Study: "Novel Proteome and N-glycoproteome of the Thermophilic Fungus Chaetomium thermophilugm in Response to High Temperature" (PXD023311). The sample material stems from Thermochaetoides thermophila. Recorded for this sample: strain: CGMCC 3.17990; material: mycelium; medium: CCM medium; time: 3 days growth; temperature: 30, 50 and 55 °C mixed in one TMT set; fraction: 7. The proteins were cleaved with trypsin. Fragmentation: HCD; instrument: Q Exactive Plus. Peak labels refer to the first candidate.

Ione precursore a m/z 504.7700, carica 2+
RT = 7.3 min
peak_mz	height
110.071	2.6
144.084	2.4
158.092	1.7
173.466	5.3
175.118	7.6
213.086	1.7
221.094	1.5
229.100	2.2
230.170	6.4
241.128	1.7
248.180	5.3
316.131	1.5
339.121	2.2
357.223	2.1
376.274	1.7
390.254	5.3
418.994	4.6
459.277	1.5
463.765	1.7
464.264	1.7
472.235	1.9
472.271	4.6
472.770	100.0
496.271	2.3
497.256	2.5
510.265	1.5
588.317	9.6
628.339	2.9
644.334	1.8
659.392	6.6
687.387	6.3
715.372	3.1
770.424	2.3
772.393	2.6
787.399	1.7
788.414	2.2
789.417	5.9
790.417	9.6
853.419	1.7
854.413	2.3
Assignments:
ion	m/z
y1 +R	175.118
b3 +[TMT6plex]-ASA	459.277
b4 +E	588.317
b5 +V	687.387
y1-NH3	158.092
y3-CH4SO	357.223
y6-CH4SO	644.334
b6-CH4SO	770.424
a5	659.392
precursor-CH4SO++	472.770
cleaved tag	230.170
Best candidate: [TMT6plex]-ASAEVM[Oxidation]R (probable)
Modified residues: a TMT 6/10/11-plex tag on the N-terminus and oxidation on M6
Elemental formula: C38[13C]4H74N11[15N]O14S
Calculated mass: 1007.5273 Da
Precursor error: -1.8 ppm
Matched intensity: 63%
Bond coverage: 4 of 6
Protein match: P-type Na(+) transporter (CTHT_0030720, G0S451)
Position in protein: 895-901
Protein's organism: Chaetomium thermophilum
Residues whose order the peaks leave open: A1-A3